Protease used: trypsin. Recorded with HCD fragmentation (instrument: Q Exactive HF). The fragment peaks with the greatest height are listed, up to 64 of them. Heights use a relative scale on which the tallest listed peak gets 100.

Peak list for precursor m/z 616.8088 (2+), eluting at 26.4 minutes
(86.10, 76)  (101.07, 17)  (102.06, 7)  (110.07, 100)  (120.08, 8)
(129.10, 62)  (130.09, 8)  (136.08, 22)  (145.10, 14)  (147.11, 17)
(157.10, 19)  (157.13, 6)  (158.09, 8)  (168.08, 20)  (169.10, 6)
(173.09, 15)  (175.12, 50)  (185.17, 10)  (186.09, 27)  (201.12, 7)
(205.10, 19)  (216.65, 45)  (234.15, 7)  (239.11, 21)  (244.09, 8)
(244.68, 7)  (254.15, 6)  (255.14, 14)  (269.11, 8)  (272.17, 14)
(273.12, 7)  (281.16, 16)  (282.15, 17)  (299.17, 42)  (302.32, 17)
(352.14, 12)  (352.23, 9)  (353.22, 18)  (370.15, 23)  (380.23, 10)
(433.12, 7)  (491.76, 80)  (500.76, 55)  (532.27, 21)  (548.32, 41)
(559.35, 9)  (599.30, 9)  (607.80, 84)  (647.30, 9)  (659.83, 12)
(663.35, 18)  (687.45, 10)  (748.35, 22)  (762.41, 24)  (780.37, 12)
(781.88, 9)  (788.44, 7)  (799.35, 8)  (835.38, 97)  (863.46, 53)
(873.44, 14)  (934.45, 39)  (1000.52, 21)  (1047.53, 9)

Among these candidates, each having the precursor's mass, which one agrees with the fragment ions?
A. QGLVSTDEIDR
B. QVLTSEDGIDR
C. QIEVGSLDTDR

A. For the b and y ions, the match counts are 9 for A, 1 for B and 1 for C.

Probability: 99%
Annotated peaks:
- y1, 175.12
- y4, 532.27
- y5, 647.30
- y6, 748.35
- y7, 835.38
- y8, 934.45
- y9, 1047.53
- b2, 186.09
- b3, 299.17
- y2-NH3, 273.12
- b2-H2O, 168.08
- b3-H2O, 281.16
- b3-NH3, 282.15
- b4-H2O, 380.23
- a1, 101.07
- a2, 158.09
- precursor-H2O^2, 607.80
- imm. L/I, 86.10
- imm. E, 102.06